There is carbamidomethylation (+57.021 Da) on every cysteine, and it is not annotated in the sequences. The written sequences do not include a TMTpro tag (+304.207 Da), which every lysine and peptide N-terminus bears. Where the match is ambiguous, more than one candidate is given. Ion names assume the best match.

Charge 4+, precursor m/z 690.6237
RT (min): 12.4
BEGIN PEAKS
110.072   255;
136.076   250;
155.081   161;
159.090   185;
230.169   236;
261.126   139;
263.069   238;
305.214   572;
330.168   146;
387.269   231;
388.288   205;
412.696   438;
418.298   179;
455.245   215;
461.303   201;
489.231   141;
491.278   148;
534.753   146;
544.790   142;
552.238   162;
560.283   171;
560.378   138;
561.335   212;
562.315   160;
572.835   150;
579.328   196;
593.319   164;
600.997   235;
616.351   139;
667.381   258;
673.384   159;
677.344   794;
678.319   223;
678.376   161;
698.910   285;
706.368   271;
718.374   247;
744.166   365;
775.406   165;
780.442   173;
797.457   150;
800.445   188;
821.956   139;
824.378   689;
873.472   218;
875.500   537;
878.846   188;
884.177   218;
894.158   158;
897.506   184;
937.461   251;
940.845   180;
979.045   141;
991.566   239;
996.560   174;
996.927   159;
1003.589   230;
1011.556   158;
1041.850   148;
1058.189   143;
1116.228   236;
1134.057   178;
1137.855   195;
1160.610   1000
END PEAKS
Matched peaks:
- 387.27: y3 +IVR
- 875.50: y7
- 1160.61: y10 +PGM
- 491.28: b2 +EG
- 562.32: b3 +A
- 677.34: b4 +D
- 824.38: b5 +M[+15.9949]
- 937.46: b6 +L
- 800.45: b9++ +MVK
- 489.23: internal-PYLD
- 136.08: Imm-Y
- 305.21: tag ion
ID: EGADM[+15.9949]LMVKPGMPYLDIVR [0.90]
Share of listed intensity explained: 33%
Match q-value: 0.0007
Observed mass: 2758.466 Da
Order not shown by the fragments: E1-G2, M7-K9, P10-M12, P13-D16, I17-R19

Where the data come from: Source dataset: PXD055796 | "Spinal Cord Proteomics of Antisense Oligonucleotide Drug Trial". Species of origin: Homo sapiens. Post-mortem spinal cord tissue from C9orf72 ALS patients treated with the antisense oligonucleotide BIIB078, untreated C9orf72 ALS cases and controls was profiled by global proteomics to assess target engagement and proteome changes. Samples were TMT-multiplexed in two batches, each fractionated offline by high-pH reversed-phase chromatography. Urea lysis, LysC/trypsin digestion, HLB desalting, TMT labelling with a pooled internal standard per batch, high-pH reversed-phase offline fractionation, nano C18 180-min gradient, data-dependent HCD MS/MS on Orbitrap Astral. Experimental condition: run type: fraction series; material: spinal cord tissue; extract: high-pH reversed-phase peptide fraction; fraction: 06. The peptides result from digestion with trypsin. Measured on Orbitrap Astral (HCD).